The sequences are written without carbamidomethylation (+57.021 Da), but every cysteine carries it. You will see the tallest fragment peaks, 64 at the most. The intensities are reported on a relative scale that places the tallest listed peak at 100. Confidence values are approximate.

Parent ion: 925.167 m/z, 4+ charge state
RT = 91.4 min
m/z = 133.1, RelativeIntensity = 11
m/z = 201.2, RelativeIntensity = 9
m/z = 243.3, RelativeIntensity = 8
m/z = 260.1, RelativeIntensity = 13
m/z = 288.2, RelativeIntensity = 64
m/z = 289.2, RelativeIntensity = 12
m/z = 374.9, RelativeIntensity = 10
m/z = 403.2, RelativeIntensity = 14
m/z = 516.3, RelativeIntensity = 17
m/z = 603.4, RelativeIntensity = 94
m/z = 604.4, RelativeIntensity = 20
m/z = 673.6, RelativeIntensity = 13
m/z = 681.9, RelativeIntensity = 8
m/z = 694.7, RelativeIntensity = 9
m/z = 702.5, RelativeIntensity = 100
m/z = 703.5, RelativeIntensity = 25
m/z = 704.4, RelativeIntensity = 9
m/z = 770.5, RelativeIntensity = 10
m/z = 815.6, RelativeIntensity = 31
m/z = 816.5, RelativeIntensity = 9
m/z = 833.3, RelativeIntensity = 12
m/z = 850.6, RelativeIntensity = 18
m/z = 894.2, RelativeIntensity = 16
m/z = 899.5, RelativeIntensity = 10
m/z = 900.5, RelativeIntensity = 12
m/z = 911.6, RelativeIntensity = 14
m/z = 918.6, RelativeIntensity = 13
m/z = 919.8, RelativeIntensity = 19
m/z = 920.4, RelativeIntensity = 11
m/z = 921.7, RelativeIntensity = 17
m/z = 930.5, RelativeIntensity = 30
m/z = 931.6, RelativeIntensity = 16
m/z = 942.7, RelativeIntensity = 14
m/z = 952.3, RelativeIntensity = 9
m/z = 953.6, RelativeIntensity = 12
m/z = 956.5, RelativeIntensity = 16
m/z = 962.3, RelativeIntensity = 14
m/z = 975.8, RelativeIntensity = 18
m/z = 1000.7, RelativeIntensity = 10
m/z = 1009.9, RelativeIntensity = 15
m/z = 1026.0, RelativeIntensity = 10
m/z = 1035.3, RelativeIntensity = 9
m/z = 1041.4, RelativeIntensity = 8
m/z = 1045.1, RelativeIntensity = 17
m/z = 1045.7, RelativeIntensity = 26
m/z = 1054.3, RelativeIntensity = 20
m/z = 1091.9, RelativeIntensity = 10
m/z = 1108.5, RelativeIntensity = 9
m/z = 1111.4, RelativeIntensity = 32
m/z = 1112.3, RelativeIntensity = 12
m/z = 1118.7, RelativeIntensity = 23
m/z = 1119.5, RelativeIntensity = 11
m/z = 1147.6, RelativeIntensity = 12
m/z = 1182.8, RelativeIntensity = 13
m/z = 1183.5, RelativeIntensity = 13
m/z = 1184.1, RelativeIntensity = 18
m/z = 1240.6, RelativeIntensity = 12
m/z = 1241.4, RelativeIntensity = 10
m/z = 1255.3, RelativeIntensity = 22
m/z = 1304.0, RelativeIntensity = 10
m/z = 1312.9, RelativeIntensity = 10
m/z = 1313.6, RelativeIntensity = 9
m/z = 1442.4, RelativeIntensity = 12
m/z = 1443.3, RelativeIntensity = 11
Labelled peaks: 260.1 (b2), 288.2 (y2), 403.2 (y3), 516.3 (y4), 603.4 (y5), 604.4 (y5 isotope), 673.6 (b17³⁺), 702.5 (y6), 703.5 (y6 isotope), 815.6 (y7), 816.5 (y7 isotope), 833.3 (b7), 930.5 (y8), 931.6 (y8 isotope), 952.3 (b16²⁺), 1000.7 (b17-H2O²⁺), 1045.1 (b18²⁺), 1118.7 (b19²⁺), 1240.6 (b21²⁺), 1442.4 (b25²⁺)
Rank 1: VCDTLDEIGDRYHEAQDAFEDCGADIVSIDLR 0.99
Mods: only the fixed ones
Monoisotopic mass: 3696.6308 Da
Intensity explained: 48%
Backbone bonds with an ion: 14 of 31
Protein match: Lysozyme inhibitor LprI N-terminal domain-containing protein (BK022_18735, A0A1S1P1E2)
Taxon: Methylorubrum extorquens
Neutral mass: 3696.639 Da
Order not fixed by the main ion series: V1-C2, D3-E7, I8-Q16, E20-D21, C22-A24, L31-R32

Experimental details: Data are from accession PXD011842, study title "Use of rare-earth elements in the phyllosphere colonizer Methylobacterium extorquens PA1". Origin (species): Methylorubrum extorquens PA1. Experimental condition: strain: PA1; material: bacterial cells; setting: in planta (Arabidopsis thaliana phyllosphere). Cleavage enzyme: trypsin. Acquisition: HCD on Orbitrap Fusion. Fragments were measured at unit resolution, so match them within 0.5 m/z.